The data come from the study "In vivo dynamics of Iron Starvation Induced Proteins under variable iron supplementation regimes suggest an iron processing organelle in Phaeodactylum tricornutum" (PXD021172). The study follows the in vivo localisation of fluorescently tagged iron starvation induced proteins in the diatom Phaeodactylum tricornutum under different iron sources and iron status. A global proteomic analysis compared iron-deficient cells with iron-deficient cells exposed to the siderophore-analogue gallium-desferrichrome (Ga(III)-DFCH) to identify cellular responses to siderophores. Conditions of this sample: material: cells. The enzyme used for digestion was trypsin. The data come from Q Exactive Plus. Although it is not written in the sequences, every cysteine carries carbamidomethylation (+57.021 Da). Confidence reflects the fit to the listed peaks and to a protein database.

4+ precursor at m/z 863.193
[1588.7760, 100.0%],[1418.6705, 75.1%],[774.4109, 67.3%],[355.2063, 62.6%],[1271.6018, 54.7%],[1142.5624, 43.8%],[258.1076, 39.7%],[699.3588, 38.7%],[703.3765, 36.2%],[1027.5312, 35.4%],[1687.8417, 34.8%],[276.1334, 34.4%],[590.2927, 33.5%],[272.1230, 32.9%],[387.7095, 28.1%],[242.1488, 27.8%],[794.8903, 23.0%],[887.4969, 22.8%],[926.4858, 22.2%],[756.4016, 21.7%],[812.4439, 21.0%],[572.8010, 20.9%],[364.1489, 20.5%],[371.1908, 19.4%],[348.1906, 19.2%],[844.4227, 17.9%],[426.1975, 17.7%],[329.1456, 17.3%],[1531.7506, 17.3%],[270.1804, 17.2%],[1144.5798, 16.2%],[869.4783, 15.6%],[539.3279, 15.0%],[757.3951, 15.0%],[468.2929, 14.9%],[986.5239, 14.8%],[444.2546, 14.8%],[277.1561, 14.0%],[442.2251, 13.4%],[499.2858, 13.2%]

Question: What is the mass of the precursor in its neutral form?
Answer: M = (m/z − 1.00728) × 4 = 3448.743 Da.

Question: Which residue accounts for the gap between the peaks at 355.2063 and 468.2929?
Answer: Here the gap is 113.0866, a match for leucine or isoleucine (L/I) with its residue mass of 113.0841.

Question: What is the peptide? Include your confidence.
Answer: FQGSAVLALQEAAEAYLVGLFEDTNLCAIHAK
ID confidence: confident, 99%
Next best: -

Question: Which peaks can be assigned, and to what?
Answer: {"242.1488": "internal LQ", "258.1076": "internal QE", "270.1804": "internal LVG", "272.1230": "internal EAA", "276.1334": "b2", "277.1561": "internal YL", "329.1456": "internal QEA", "348.1906": "internal AYL", "355.2063": "y3", "364.1489": "internal EAY", "371.1908": "internal LQE", "442.2251": "internal ALQE", "468.2929": "y4", "539.3279": "y5", "590.2927": "b6", "699.3588": "y6", "703.3765": "b7", "756.4016": "b8-H2O", "774.4109": "b8", "794.8903": "y14++", "812.4439": "y7", "844.4227": "y15++", "869.4783": "b9-H2O", "887.4969": "b9", "926.4858": "y8", "1027.5312": "y9", "1142.5624": "y10", "1271.6018": "y11", "1418.6705": "y12", "1531.7506": "y13", "1588.7760": "y14", "1687.8417": "y15"}

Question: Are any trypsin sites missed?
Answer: No missed cleavages.

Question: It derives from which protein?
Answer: Histone H3 (PTTT1_LOCUS54004, A0A8J9SK57), residues 85 to 116.